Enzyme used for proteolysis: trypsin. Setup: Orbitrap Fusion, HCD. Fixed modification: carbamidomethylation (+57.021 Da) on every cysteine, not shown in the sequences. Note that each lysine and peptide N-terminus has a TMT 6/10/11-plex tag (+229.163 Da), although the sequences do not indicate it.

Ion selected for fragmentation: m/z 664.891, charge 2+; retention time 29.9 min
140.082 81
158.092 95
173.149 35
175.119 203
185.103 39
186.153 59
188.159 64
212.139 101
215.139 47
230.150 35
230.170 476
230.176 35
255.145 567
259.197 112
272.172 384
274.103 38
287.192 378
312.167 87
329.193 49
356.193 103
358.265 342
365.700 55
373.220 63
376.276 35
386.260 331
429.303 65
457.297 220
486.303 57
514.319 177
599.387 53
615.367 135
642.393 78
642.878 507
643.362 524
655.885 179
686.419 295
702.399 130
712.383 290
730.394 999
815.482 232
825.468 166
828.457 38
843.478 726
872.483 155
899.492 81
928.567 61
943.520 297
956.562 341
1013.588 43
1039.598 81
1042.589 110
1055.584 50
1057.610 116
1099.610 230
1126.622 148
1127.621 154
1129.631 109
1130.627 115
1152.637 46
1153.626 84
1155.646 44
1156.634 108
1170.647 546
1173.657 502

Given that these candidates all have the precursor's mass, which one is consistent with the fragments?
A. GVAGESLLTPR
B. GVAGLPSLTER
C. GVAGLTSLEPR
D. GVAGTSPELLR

A (GVAGESLLTPR).

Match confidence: near certain, 99%
Fragment matches:
b6: 730.394
b7: 843.478
y2-NH3: 255.145
b5: 643.362
tag ion: 230.170
y2: 272.172
b1: 287.192
a2: 358.265
b8: 956.562
b2: 386.260
y9: 943.520
y6: 686.419
b6-H2O: 712.383
a7: 815.482
b3: 457.297
y1: 175.119
precursor-H2O²⁺: 655.885
b4: 514.319
b7-H2O: 825.468
y8: 872.483
a5: 615.367
a6: 702.399
b9: 1057.610
a1: 259.197
y10: 1042.589
y3-NH3: 356.193
y1-NH3: 158.092
b9-H2O: 1039.598
a3: 429.303
y3: 373.220
a8: 928.567
y4: 486.303
y5: 599.387
LT internal: 215.139
GES internal: 274.103